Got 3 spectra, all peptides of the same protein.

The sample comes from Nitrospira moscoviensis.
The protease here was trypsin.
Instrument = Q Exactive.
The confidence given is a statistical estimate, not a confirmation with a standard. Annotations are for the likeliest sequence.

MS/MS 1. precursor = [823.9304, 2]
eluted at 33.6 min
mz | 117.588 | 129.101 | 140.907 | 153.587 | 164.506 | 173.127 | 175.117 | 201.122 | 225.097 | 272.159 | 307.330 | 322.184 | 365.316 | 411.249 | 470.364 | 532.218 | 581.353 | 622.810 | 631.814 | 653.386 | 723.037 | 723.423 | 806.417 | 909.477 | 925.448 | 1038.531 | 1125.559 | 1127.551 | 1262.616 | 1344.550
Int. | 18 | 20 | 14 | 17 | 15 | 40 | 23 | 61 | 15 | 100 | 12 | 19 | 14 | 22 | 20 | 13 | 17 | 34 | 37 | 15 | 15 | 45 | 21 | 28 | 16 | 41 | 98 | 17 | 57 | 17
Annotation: 175.117: y1+, 411.249: y3+, 581.353: y5+, 723.423: y7+, 909.477: y9+, 1038.531: y10+, 1125.559: y11+, 1262.616: y12+, 631.814: y12++, 201.122: b2+, 272.159: b3+, 622.810: y12-H2O++, 173.127: a2+, 225.097: internal HS, 322.184: internal AIH
Match: TVAIHSEADAAGLHVR
Confidence in the match: 99%

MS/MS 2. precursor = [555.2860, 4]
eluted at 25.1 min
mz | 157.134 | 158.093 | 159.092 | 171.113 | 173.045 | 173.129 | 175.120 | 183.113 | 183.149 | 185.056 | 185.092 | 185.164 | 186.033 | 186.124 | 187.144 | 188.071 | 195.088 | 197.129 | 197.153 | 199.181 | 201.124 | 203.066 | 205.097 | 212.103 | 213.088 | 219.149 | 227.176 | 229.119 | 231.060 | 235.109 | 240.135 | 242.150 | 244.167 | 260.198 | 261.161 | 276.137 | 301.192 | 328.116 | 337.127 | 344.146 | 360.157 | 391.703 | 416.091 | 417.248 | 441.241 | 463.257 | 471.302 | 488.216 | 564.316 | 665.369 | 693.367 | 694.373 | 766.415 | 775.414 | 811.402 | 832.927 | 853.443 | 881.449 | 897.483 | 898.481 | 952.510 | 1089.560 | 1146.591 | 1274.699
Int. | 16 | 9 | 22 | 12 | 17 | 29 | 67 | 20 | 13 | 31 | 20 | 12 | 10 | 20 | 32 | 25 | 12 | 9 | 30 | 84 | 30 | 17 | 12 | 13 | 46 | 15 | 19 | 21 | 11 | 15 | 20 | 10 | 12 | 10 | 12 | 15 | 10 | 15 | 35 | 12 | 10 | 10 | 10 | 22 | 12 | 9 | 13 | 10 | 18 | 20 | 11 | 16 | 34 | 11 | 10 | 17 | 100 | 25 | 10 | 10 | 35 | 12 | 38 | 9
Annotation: 175.120: y1+, 417.248: y3+, 564.316: y4+, 665.369: y5+, 766.415: y6+, 853.443: y7+, 952.510: y8+, 1089.560: y9+, 1146.591: y10+, 1274.699: y11+, 775.414: y13++, 832.927: y14++, 881.449: y15++, 227.176: b2+, 158.093: y1-NH3+, 693.367: y12-NH3++, 199.181: a2+, 185.092: internal DP-CO, 186.124: internal KG, 195.088: internal GH, 201.124: internal LD-CO, 203.066: internal DD-CO, 213.088: internal DP, 229.119: internal LD, 231.060: internal DD, 261.161: internal FL, 276.137: internal FQ, 328.116: internal DDP, 344.146: internal LDD, 360.157: internal PDF, 463.257: internal TTFL, 488.216: internal PDFQ
Match: ILDDPDFQKGHVSTTFLER
Confidence in the match: 99%

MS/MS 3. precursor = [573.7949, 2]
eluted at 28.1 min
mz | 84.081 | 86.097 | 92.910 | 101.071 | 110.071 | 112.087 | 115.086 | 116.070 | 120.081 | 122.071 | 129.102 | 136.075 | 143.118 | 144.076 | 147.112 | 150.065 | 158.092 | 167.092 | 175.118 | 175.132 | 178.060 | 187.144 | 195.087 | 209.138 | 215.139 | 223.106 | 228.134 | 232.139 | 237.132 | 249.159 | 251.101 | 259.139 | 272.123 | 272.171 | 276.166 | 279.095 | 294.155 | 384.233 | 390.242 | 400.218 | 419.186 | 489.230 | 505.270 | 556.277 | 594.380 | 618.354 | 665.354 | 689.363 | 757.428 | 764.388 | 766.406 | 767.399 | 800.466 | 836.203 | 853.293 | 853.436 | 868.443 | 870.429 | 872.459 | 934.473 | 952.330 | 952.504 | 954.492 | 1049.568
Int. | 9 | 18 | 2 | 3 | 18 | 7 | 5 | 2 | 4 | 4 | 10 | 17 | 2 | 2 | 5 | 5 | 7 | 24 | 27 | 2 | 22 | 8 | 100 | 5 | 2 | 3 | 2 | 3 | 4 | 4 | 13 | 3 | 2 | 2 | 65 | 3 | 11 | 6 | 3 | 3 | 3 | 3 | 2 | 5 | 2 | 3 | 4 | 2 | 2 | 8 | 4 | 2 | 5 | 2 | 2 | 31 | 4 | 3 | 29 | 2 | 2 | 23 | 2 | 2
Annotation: 175.118: y1+, 665.354: y5+, 766.406: y6+, 853.436: y7+, 952.504: y8+, 195.087: b2+, 294.155: b3+, 158.092: y1-NH3+, 400.218: y3-NH3+, 167.092: a2+, 209.138: internal HV-CO, 237.132: internal HV, 86.097: immonium L/I, 110.071: immonium H, 112.087: immonium R-NH3, 120.081: immonium F
Match: GHVSTTFLER
Confidence in the match: 99%

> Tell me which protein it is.
Biotin carboxylase (accC, A0A0K2GCB2).

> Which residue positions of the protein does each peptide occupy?
TVAIHSEADAAGLHVR (28-43), ILDDPDFQKGHVSTTFLER (424-442), GHVSTTFLER (433-442).

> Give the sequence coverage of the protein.
35 out of 446 residues (8%).